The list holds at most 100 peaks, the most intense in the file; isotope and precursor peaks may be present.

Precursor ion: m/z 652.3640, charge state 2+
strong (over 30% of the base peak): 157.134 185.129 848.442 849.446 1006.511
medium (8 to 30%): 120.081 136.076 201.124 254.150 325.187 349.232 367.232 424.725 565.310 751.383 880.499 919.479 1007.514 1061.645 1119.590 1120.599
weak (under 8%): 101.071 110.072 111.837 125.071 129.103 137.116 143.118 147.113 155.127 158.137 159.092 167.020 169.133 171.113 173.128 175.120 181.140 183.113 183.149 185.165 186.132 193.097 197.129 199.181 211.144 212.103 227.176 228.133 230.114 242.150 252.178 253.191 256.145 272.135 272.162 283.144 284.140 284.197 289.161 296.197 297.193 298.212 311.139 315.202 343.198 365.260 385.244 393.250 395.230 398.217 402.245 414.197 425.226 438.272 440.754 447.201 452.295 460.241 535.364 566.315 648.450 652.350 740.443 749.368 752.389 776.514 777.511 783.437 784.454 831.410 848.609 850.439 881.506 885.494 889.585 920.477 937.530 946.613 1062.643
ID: ALLSAPWYLNR
Assignment confidence: 99%
Close rivals: -
Mods: none; Intensity explained: 69%; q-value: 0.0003; Organism: Homo sapiens; Measured neutral mass: 1302.713 Da; Residues the ladder does not order: A1-L2
Assigned peaks: y1 175.120; y2 289.161; y3 402.245; y4 565.310; y5 751.383; y6 848.442; y6^2 424.725; y7 919.479; y7^2 460.241; y8 1006.511; y9 1119.590; b2 185.129; b3 298.212; b4 385.244; y2-NH3 272.135; y6-NH3 831.410; b4-H2O 367.232; b5-H2O 438.272; a2 157.134; int. LS-CO 173.128; int. LS-H2O 183.113; int. LL-CO 199.181; int. LS 201.124; int. LL 227.176; int. LN 228.133; int. LSA-H2O 254.150; int. PW-CO 256.145; int. LSA 272.162; int. PW 284.140; int. PWY 447.201; imm. Y 136.076; imm. W 159.092; a2 13C 158.137; b2 13C 186.132; y6^2 13C 425.226; y4 13C 566.315; y5 13C 752.389; y6 13C 849.446; y7 13C 920.477; y8 13C 1007.514; y9 13C 1120.599

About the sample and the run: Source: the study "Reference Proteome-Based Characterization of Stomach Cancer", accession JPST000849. Sample source (organism): Homo sapiens. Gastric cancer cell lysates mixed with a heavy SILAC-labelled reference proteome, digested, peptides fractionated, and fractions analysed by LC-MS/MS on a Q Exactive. Conditions of this sample: strain: SNU-1; material: cells; health: stomach cancer; fraction: fraction 7. The protein sample was treated with trypsin for digestion. Peptides were fragmented with HCD and the spectra were recorded on Q Exactive.